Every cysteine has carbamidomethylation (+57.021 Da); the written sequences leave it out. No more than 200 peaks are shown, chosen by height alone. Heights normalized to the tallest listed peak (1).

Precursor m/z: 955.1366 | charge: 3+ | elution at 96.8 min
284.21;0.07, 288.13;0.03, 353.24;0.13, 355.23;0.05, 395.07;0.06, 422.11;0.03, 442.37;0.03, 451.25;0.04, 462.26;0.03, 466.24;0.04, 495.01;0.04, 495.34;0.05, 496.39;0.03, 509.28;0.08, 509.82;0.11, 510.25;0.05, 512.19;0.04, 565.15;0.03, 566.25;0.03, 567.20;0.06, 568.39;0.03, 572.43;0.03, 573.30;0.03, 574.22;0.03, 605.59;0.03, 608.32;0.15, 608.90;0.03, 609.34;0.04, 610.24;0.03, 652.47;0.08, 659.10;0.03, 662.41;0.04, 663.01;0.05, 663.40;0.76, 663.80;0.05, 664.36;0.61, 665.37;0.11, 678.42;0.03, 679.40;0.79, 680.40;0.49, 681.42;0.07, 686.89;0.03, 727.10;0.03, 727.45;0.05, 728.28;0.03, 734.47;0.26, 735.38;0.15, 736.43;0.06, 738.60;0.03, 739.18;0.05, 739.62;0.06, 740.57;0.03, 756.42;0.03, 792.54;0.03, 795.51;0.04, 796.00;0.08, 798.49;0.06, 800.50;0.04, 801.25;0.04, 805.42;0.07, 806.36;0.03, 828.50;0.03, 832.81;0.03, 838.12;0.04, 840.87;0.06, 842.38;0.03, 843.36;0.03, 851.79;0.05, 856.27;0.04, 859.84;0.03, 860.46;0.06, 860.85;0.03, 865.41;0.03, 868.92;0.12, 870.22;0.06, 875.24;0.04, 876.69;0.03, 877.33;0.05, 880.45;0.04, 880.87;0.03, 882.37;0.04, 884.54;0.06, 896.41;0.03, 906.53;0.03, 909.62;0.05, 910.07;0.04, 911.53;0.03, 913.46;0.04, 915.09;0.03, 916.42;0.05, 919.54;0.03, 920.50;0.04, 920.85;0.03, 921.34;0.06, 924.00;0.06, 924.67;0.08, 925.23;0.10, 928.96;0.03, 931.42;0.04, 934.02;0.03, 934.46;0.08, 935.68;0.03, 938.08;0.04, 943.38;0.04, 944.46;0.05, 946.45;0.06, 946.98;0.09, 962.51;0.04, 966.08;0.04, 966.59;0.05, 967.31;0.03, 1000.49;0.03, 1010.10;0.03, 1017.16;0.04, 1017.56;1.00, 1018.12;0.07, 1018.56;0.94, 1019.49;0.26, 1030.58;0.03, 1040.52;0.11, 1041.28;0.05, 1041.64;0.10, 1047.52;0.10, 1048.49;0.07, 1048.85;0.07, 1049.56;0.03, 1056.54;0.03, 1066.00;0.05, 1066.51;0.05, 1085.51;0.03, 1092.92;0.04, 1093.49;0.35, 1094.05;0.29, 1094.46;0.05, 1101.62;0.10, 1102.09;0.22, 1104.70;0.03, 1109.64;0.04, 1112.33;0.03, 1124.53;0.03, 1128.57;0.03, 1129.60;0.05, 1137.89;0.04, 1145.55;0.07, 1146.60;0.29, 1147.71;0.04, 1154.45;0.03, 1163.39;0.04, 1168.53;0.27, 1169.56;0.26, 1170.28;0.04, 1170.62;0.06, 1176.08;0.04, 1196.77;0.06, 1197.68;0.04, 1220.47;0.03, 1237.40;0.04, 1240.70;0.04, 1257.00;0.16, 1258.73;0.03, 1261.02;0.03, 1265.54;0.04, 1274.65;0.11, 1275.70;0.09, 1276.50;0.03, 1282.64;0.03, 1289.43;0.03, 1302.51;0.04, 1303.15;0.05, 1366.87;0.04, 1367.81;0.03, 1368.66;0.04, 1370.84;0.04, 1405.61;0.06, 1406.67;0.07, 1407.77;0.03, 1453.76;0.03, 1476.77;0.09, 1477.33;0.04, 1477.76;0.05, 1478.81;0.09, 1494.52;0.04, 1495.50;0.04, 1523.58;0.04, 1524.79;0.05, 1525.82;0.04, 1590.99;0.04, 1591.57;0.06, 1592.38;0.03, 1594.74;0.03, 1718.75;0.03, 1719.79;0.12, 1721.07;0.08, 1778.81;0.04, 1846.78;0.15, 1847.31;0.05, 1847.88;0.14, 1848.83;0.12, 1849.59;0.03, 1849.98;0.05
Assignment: ALPAPSAAPGTLGDGEALEQPDAAPDYLR (probable, 90%)
Mods: none | Matched intensity: 28% | Backbone bonds with an ion: 16 of 28 | Protein match: Tryptophan synthase beta chain-like PALP domain-containing protein (AB1Y20_011326, A0AB34ILK2) | Species: Prymnesium parvum | Precursor neutral mass: 2862.388 Da | Order not fixed by the main ion series: A1-A4, P5-A7, P9-T11, D14-A17, Y27-R29
Annotation:
353.24 → b4
451.25 → y3
509.28 → y9²⁺ or a6
566.25 → y4
608.32 → b7
663.40 → y5
679.40 → b8
734.47 → y6
735.38 → y6 13C
805.42 → y7
806.36 → y7 13C
920.50 → y8
934.46 → b11
1017.56 → y9
1047.52 → b12
1048.49 → b12 13C
1093.49 → y21²⁺
1104.70 → b13
1145.55 → y10
1274.65 → y11
1275.70 → y11 13C
1476.77 → b17

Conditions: The sample was prepared from Prymnesium parvum. Sample conditions: strain: 12B1; material: lyophilized cell pellet; extract: tryptic peptides (urea/SDS lysate). enzyme=trypsin. Measured on Orbitrap Fusion (CID). Fragment m/z values are accurate only to about 0.5.